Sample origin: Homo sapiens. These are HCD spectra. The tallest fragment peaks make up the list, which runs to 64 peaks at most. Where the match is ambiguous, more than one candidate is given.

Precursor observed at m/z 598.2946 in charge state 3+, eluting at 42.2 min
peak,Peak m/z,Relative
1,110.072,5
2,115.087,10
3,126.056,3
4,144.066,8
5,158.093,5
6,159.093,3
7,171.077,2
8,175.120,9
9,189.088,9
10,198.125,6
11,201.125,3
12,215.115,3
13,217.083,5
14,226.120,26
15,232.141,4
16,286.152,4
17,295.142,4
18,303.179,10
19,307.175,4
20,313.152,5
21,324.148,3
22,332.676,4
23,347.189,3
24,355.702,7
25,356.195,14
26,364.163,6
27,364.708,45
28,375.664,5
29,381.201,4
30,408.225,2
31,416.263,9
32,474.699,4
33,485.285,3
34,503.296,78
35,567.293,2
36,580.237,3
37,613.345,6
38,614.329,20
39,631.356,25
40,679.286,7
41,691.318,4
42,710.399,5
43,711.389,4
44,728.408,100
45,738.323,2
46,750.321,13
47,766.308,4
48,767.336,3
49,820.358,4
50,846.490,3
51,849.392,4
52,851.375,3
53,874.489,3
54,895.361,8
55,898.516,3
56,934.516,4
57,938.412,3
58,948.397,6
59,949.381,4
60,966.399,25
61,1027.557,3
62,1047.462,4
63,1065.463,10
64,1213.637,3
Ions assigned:
110.07  imm. H
158.09  y1-NH3
159.09  imm. W
175.12  y1
189.09  a2
198.13  internal PQ-CO
201.13  internal SL
215.12  y2-NH3
217.08  b2
226.12  internal PQ
232.14  y2
286.15  y3-NH3
295.14  internal PQS-H2O
303.18  y3
307.18  y6-H2O(2+)
313.15  internal PQS
324.15  internal HW
355.70  y7-H2O(2+)
356.20  y7-NH3(2+)
364.16  internal PEH
364.71  y7(2+)
416.26  y4
474.70  b8-H2O(2+)
485.29  y5-H2O
503.30  y5
580.24  b5
613.35  y6-H2O
614.33  y6-NH3
631.36  y6
679.29  internal PEHWE
710.40  y7-H2O
728.41  y7
750.32  internal PEHWEA
895.36  b7
898.52  y9
966.40  b8
1027.56  y10
1047.46  b9-H2O
1065.46  b9
1213.64  y11
Top candidate: DTPEHWEAVPQSLAGR (prob. 99%)
Modified residues: none
Formula: C78H117N23O26
Calculated monoisotopic mass: 1791.8540 Da
Error: +4.4 ppm
Share of listed intensity explained: 84%
Order not fixed by the main ion series: D1-T2, P3-H5